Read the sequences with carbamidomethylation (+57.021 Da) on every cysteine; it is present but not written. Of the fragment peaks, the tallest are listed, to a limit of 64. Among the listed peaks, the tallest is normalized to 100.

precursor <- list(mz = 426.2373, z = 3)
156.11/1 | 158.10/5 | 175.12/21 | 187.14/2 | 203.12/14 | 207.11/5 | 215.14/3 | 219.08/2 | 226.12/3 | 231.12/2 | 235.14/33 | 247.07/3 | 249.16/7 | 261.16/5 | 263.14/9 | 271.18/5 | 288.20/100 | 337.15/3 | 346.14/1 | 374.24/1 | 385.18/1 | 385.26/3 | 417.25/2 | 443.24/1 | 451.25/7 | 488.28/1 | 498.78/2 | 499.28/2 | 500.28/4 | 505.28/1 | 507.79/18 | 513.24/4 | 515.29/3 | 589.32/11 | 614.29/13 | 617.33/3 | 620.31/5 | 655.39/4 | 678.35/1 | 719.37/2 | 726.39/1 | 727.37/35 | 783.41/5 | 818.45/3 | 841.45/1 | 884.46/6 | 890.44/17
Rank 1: VYLTGSRPDIR - 99%
Modifications: none | Chemical formula: C56H93N17O17 | Calculated mass: 1275.6935 Da | Intensity explained: 60% | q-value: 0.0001 | Organism: Pseudomonas aeruginosa
Assignments:
156.11/1 unknown | 158.10/5 unknown | 175.12/21 y1 | 187.14/2 int LT-CO | 203.12/14 unknown | 207.11/5 unknown | 215.14/3 int LT | 219.08/2 unknown | 226.12/3 unknown | 231.12/2 unknown | 235.14/33 a2 | 247.07/3 unknown | 249.16/7 unknown | 261.16/5 unknown | 263.14/9 b2 | 271.18/5 y2-NH3 | 288.20/100 y2 | 337.15/3 unknown | 346.14/1 unknown | 374.24/1 unknown | 385.18/1 unknown | 385.26/3 unknown | 417.25/2 unknown | 443.24/1 unknown | 451.25/7 y8^2+ | 488.28/1 unknown | 498.78/2 y9-H2O^2+ | 499.28/2 unknown | 500.28/4 y4 | 505.28/1 unknown | 507.79/18 y9^2+ | 513.24/4 unknown | 515.29/3 unknown | 589.32/11 y10^2+ | 614.29/13 unknown | 617.33/3 unknown | 620.31/5 unknown | 655.39/4 unknown | 678.35/1 unknown | 719.37/2 unknown | 726.39/1 y6-NH3 | 727.37/35 unknown | 783.41/5 y7-NH3 | 818.45/3 unknown | 841.45/1 unknown | 884.46/6 y8-NH3 | 890.44/17 unknown

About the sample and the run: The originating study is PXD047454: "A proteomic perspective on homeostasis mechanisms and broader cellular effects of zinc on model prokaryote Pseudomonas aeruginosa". Sample: Pseudomonas aeruginosa PAO1. Sample conditions: material: cells; medium: M9 minimal medium; time: 16 h (mid-log phase). Proteins were proteolysed with trypsin. Spectrometer: Q Exactive.